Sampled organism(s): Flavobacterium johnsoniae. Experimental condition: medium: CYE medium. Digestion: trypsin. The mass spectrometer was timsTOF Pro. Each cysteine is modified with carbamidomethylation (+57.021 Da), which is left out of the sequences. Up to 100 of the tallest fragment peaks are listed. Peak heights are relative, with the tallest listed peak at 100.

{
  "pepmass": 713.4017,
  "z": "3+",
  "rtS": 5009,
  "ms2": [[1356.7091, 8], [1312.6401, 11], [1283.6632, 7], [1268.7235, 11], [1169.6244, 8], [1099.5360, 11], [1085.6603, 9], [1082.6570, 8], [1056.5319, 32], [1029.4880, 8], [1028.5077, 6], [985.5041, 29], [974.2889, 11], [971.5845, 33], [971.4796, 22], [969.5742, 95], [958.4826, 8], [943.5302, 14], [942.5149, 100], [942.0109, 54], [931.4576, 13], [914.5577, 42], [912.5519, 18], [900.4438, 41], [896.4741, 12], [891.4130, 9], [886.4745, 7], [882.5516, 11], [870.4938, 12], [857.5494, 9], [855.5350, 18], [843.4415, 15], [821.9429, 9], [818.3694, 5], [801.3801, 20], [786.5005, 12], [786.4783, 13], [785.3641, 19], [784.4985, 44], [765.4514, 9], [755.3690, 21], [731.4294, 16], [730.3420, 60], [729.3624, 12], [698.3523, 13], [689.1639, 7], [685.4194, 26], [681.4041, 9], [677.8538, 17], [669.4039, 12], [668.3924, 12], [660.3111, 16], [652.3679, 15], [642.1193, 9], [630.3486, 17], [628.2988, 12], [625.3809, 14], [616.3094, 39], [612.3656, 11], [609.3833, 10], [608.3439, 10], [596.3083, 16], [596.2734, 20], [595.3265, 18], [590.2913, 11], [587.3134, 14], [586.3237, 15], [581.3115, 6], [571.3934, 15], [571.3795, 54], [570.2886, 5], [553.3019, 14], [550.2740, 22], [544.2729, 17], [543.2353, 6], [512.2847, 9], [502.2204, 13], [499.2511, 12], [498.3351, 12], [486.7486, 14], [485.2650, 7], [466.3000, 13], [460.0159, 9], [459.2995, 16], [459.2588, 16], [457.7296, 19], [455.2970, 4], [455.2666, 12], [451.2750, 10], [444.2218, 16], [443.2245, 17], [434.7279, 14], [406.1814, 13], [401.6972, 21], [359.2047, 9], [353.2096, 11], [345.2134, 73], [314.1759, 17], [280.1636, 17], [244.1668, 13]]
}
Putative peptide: GVVPIEFGADALGGAVNLITPK [99%]
Modifications: none
Calculated mass: 2137.1783 Da
Share of listed intensity explained: 35%
Bonds covered: 13 of 21
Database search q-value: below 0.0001
Residues whose order the peaks leave open: G1-V3, P4-I5, E6-A9, P21-K22
Assigned peaks: 244.1668 y2 | 345.2134 y3 | 571.3795 y5 | 685.4194 y6 | 784.4985 y7 | 855.5350 y8 | 912.5519 y9 | 969.5742 y10 | 1082.6570 y11 | 1268.7235 y13 | 942.0109 y19^2 | 466.3000 b5 | 985.5041 b10 | 1056.5319 b11 | 1169.6244 b12 | 1283.6632 b14 | 668.3924 y6-NH3 | 544.2729 int PIEFG | 942.5149 y19^2 isotope